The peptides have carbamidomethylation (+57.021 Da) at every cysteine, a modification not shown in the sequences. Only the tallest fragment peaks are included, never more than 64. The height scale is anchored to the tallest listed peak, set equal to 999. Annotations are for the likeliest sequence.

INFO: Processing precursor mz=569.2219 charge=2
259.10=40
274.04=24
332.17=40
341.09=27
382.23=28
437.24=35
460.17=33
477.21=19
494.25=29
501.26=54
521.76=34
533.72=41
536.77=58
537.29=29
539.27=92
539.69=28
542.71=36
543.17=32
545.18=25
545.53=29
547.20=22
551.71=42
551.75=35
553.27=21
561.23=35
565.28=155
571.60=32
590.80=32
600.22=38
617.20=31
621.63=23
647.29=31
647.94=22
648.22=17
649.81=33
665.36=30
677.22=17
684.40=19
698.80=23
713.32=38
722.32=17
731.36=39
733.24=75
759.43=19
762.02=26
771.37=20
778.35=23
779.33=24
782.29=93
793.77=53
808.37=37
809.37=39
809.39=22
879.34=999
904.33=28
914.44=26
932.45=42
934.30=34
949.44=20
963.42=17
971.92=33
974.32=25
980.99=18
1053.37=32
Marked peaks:
- 539.27: y5
- 782.29: y6 +Y[Phospho]
- 879.34: y7 +P
- 259.10: b2 +EE
- 934.30: b7
- 545.18: internal-PY[Phospho]FG
- 617.20: internal-EPY[Phospho]F
- 733.24: internal-PY[Phospho]FGMG
Top hit: EEPY[Phospho]FGMGK (prob. 0.90)
Chemical formula: C48H69N10O18PS
Calculated monoisotopic mass: 1136.4250 Da
Mass error: +3.8 ppm
Explained intensity: 44%
Cleavages seen: 4 of 8
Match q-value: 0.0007
Source protein: Alpha-ketoglutarate-dependent dioxygenase FTO (FTO, Q9C0B1)
Location: 217-225
Species: Homo sapiens
Precursor neutral mass: 1136.429 Da
Stretches of unproven order: F5-M7, G8-K9

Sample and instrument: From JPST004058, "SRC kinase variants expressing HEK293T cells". Species sampled: Homo sapiens. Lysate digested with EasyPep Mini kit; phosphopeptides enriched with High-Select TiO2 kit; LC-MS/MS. The sample: strain: HEK293T; material: cell lysate; extract: TiO2 phosphopeptide enrichment. enzyme=trypsin.